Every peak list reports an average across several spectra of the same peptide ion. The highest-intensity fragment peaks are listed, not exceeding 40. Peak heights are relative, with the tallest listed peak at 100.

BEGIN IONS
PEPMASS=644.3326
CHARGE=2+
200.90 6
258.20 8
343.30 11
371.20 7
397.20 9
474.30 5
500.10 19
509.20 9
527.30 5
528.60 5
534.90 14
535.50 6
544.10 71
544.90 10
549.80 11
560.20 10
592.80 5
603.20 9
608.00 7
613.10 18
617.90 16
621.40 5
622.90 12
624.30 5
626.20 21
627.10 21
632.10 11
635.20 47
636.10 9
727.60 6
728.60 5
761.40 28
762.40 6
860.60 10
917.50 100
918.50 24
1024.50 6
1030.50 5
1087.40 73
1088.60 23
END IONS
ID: TVGIGVNSYYSK
P(correct): 0.99
Modifications: none
Protein: Protein cft1 (cft1, O74733)
Location: 324-335
Stretches of unproven order: T1-V2, N7-S8, Y10-K12
Peak assignments: 917.50 y8, 1087.40 y10, 544.10 y10 2+, 635.20 precursor-H2O 2+, 761.40 y6, 918.50 y8 13C, 1088.60 y10 13C, 343.30 a4, 860.60 y7, 560.20 y4, 509.20 b6-H2O, 397.20 y3, 258.20 b3, 371.20 b4, 535.50 y10-H2O 2+, 762.40 y6 13C, 1030.50 y9, 527.30 b6, 624.30 b7-NH3

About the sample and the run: Sample origin: Schizosaccharomyces pombe. Precursor fragmentation: CID. MS2 resolution: low (0.5 m/z tolerance).